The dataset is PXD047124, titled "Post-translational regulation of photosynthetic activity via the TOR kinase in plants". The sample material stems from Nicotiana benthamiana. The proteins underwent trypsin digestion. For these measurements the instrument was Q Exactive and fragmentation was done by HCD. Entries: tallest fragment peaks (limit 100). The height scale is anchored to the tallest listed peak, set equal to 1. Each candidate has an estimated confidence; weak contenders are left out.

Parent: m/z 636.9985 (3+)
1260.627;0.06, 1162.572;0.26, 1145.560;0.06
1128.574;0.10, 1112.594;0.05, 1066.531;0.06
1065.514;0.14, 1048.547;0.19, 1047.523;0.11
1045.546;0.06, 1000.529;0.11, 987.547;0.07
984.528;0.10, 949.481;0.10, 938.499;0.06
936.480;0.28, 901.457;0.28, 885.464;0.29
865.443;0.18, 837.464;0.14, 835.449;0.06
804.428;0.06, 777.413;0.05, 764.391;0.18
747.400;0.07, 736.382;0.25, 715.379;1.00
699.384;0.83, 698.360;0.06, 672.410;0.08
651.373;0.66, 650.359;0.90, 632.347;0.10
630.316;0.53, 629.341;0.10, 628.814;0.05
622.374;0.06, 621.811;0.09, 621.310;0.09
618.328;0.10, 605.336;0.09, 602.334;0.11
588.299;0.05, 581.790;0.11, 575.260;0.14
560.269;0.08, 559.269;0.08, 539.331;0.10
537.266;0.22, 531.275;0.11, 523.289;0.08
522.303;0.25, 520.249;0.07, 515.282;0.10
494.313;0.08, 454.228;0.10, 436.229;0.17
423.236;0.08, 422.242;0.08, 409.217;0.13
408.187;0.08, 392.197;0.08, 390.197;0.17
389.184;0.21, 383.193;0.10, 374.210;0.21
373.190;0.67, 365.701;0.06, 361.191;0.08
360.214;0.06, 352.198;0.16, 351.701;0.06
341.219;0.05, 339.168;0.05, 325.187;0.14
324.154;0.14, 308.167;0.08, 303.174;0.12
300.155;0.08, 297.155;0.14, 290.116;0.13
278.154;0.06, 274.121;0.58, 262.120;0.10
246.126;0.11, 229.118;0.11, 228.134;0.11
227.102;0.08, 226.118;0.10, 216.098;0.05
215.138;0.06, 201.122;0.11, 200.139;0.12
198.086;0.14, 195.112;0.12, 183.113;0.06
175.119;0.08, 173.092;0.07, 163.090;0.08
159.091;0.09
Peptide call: TLHGLQPPEATNLFNEK
Conf.: secure, 99%
Close rivals: n/a
Mods: none
Chemical formula: C85H133N23O27
Calculated monoisotopic mass: 1907.9741 Da
Precursor mass error: -0.2 ppm
Matched intensity: 29%
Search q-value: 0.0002
Observed mass: 1907.974 Da
Peaks accounted for: 215.138 [b(2)], 324.154 [internal PPE], 352.198 [b(3)], 365.701 [b(7)-NH3++], 374.210 [b(7)++], 390.197 [y(3)], 409.217 [b(4)], 436.229 [internal HGLQ], 522.303 [b(5)], 537.266 [y(4)], 581.790 [y(10)++], 621.310 [b(12)-H2O++], 621.811 [b(12)-NH3++], 630.316 [b(12)++], 632.347 [b(6)-H2O], 650.359 [b(6)], 764.391 [y(6)], 865.443 [y(7)], 936.480 [y(8)], 1065.514 [y(9)], 1128.574 [b(11)-NH3], 1162.572 [y(10)]